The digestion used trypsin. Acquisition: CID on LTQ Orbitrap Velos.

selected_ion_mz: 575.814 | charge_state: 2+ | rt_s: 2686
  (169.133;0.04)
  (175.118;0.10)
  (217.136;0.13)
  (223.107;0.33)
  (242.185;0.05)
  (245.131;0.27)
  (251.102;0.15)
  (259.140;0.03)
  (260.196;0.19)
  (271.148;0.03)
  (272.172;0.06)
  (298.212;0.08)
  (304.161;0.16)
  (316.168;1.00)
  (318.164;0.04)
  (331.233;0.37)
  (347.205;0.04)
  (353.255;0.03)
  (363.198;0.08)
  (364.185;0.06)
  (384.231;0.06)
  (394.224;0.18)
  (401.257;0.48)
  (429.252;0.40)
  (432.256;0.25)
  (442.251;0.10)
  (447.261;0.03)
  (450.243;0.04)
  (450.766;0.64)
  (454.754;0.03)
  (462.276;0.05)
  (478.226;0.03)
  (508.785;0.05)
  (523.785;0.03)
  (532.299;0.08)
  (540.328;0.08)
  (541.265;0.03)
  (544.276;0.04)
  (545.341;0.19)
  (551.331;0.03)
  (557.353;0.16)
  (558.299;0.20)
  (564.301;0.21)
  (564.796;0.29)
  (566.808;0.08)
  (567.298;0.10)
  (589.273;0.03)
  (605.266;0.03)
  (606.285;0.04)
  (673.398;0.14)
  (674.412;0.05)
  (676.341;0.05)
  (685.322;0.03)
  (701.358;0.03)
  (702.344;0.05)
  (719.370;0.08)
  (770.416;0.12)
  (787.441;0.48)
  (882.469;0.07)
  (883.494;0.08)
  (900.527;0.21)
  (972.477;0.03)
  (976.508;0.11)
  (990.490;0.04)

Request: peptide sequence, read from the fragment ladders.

At charge 2+, a precursor m/z of 575.814 gives a neutral mass of 1149.613 Da.

The y ions, taken from the C-terminus, build up from water plus a proton (19.018):
y1 175.118: +156.100 = R
y2 304.161: +129.043 = E
y3 432.256: +128.095 = K
y4 545.341: +113.085 = L/I
y5 673.398: +128.057 = Q
y6 787.441: +114.043 = N
y7 900.527: +113.086 = L/I
Whole peptide (MH+) minus the last y ion: 250.09 = perhaps C + F, or S + Y (order unknown)

Stepping through the b ions from the N-terminus, beginning from a proton (1.007):
b2 251.102: +250.095 = perhaps C + F, or S + Y (order unknown)
b3 364.185: +113.083 = L/I
b4 478.226: +114.041 = N
b5 606.285: +128.059 = Q
b6 719.370: +113.085 = L/I
b8 976.508: +257.138 = perhaps E + K, or R + T (order unknown)
Going from the last b ion to the whole peptide (MH+ minus water): 156.10 = R

Together the steps give <gap 250.095>LNQLKER, with each open stretch written as its mass. Read L as L or I.

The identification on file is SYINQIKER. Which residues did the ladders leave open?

250.095 Da is SY, whose residues add up to 250.095.
Whole peptide: calculated 1149.614 Da, measured 1149.613.

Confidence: 99%
Peak annotations: 175.118 is y1; 304.161 is y2; 432.256 is y3; 545.341 is y4; 673.398 is y5; 787.441 is y6; 394.224 is y6(2+); 900.527 is y7; 450.766 is y7(2+); 532.299 is y8(2+); 251.102 is b2; 364.185 is b3; 478.226 is b4; 606.285 is b5; 719.370 is b6; 976.508 is b8; 770.416 is y6-NH3; 883.494 is y7-NH3; 442.251 is y7-NH3(2+); 523.785 is y8-NH3(2+); 701.358 is b6-H2O; 702.344 is b6-NH3; 223.107 is a2; 566.808 is precursor-H2O(2+); 567.298 is precursor-NH3(2+); 242.185 is internal-IK